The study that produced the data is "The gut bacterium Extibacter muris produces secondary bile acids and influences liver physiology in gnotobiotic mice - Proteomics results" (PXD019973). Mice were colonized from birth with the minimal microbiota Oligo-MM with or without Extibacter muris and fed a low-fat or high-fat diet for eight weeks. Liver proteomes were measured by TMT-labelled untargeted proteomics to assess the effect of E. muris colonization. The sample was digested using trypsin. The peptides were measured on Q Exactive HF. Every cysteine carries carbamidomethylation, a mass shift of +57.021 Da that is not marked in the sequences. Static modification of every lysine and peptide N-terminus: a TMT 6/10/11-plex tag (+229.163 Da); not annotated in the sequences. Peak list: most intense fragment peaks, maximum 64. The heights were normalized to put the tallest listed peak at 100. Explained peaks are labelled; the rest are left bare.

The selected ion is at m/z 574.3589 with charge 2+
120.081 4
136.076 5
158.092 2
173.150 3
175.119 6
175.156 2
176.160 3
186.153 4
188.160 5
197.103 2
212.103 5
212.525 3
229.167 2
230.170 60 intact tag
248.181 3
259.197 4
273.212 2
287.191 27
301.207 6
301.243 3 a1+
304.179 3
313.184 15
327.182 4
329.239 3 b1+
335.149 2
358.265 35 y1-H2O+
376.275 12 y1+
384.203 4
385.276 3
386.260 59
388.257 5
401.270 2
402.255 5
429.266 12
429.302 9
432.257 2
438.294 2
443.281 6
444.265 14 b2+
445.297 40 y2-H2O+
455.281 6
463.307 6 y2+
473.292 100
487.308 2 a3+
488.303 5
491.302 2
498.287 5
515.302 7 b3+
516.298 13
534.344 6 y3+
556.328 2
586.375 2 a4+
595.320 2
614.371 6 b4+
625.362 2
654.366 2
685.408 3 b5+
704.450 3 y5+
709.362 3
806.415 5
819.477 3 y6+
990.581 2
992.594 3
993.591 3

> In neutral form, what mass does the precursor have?
A neutral mass of 1146.703 Da follows from (m/z − 1.00728) × 2.

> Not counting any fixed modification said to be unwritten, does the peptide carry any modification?
No.

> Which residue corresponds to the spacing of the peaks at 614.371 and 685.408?
They sit 71.037 apart, and that matches alanine (A) (residue mass 71.037).

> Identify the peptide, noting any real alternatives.
VDAVASK (confidence 99%)

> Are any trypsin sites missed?
Zero missed sites.